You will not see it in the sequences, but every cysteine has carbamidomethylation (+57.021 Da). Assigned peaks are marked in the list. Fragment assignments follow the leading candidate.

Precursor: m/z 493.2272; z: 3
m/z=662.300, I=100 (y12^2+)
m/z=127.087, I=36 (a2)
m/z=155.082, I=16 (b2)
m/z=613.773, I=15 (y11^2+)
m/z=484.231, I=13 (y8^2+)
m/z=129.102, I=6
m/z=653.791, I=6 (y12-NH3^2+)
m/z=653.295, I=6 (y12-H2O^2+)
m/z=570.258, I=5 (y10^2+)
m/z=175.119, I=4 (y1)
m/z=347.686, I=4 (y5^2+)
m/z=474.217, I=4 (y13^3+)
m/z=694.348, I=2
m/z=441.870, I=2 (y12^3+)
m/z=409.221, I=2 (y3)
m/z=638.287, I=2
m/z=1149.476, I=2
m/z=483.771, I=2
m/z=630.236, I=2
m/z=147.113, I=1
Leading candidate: GPPSGDSADREAYR (0.99)
Modifications: none; Chemical formula: C60H92N20O24; Precursor error: +0.3 ppm; Bond coverage: 8 of 13; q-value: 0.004; Protein match: 40S ribosomal protein S10 (RpS10, A0A2B4SAA1); Organism: Stylophora pistillata; Measured neutral mass: 1476.660 Da; Order not shown by the fragments: G5-D6, S7-D9, R10-E11, A12-Y13

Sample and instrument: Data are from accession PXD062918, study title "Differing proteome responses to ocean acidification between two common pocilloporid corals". Source organism: Stylophora pistillata. Experimental condition: material: whole body tissue; treatment: seawater pCO2 ~940 ppm; time: 62 days; medium: seawater at 28 C; method: Q Exactive HF, label-free. Proteins were proteolysed with trypsin. Fragmentation method: HCD.